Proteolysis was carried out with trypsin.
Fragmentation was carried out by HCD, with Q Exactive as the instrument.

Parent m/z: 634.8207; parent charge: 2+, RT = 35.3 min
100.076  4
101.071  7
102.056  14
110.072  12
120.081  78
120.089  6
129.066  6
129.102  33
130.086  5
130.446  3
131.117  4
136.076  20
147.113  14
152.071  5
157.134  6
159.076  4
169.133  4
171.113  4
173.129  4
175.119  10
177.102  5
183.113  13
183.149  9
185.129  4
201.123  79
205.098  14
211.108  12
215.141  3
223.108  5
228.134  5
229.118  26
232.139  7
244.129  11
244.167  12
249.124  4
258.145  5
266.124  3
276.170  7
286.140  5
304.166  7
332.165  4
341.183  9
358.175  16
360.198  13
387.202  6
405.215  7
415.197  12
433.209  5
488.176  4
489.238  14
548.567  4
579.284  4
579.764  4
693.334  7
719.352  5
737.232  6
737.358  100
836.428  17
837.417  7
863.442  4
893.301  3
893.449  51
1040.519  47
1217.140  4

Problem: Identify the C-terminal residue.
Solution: R, that is, arginine.

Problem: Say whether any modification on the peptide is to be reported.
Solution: No.

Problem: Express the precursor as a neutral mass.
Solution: (m/z − 1.00728) × 2 = 1267.627 Da.

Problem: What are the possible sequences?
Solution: EVFGVTFEQGR (prob. 0.99)

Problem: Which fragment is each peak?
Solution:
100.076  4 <unknown>
101.071  7 <Imm-Q>
102.056  14 <a(1)>
110.072  12 <unknown>
120.081  78 <Imm-F>
120.089  6 <unknown>
129.066  6 <unknown>
129.102  33 <unknown>
130.086  5 <unknown>
130.446  3 <unknown>
131.117  4 <unknown>
136.076  20 <unknown>
147.113  14 <unknown>
152.071  5 <unknown>
157.134  6 <unknown>
159.076  4 <unknown>
169.133  4 <unknown>
171.113  4 <unknown>
173.129  4 <unknown>
175.119  10 <y(1)>
177.102  5 <int. FG-CO>
183.113  13 <unknown>
183.149  9 <unknown>
185.129  4 <unknown>
201.123  79 <a(2)>
205.098  14 <int. FG>
211.108  12 <b(2)-H2O>
215.141  3 <unknown>
223.108  5 <unknown>
228.134  5 <unknown>
229.118  26 <b(2)>
232.139  7 <y(2)>
244.129  11 <unknown>
244.167  12 <unknown>
249.124  4 <int. TF>
258.145  5 <int. GVT>
266.124  3 <unknown>
276.170  7 <unknown>
286.140  5 <unknown>
304.166  7 <int. VFG>
332.165  4 <unknown>
341.183  9 <unknown>
358.175  16 <b(3)-H2O>
360.198  13 <y(3)>
387.202  6 <unknown>
405.215  7 <a(4)>
415.197  12 <b(4)-H2O>
433.209  5 <b(4)>
488.176  4 <unknown>
489.238  14 <y(4)>
548.567  4 <unknown>
579.284  4 <unknown>
579.764  4 <unknown>
693.334  7 <unknown>
719.352  5 <y(6)-H2O>
737.232  6 <unknown>
737.358  100 <y(6)>
836.428  17 <y(7)>
837.417  7 <unknown>
863.442  4 <unknown>
893.301  3 <unknown>
893.449  51 <y(8)>
1040.519  47 <y(9)>
1217.140  4 <unknown>

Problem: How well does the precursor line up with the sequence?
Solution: The calculated m/z comes out at 634.8171, for an error of +5.6 ppm.

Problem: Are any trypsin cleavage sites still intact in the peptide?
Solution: It has none.

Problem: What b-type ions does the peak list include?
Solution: b2 and b4.

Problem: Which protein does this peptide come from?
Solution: AICARFT/IMPCHase bienzyme (ANACAC_02685, B0MGH2, Anaerostipes caccae), residues 180 to 190.